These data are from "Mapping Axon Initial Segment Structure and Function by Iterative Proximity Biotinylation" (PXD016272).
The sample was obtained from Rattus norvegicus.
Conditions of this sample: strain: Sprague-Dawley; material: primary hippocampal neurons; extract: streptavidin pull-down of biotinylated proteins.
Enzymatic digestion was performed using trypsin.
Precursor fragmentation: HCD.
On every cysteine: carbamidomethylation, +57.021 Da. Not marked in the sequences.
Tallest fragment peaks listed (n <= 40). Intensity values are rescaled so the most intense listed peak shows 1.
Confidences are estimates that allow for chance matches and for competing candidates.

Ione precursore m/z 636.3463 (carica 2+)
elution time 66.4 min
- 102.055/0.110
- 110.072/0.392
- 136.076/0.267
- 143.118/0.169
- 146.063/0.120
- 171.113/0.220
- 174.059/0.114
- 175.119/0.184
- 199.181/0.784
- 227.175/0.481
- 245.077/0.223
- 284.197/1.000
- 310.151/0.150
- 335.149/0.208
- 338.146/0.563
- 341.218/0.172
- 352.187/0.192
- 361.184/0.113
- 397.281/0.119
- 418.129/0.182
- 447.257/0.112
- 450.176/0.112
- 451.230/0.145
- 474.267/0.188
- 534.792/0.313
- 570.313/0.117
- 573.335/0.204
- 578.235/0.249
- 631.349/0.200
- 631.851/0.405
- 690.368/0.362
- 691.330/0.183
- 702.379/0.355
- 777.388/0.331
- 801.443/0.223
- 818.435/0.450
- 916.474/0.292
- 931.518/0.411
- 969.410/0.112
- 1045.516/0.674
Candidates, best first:
* LLEDVEVLEGR, 99%
Mods: none | Molecular formula: C55H94N14O20 | Cleavages seen: 8 of 10 | Protein: Striated muscle-specific serine/threonine-protein kinase (Speg, Q63638) | Protein positions: 1074-1084 | Protein's organism: Rattus norvegicus | Neutral mass: 1270.678 Da
Peak assignments: 102.055 (imm. E) | 175.119 (y1) | 199.181 (a2) | 227.175 (b2) | 361.184 (y3) | 474.267 (y4) | 570.313 (b5) | 573.335 (y5) | 702.379 (y6) | 801.443 (y7) | 916.474 (y8) | 1045.516 (y9)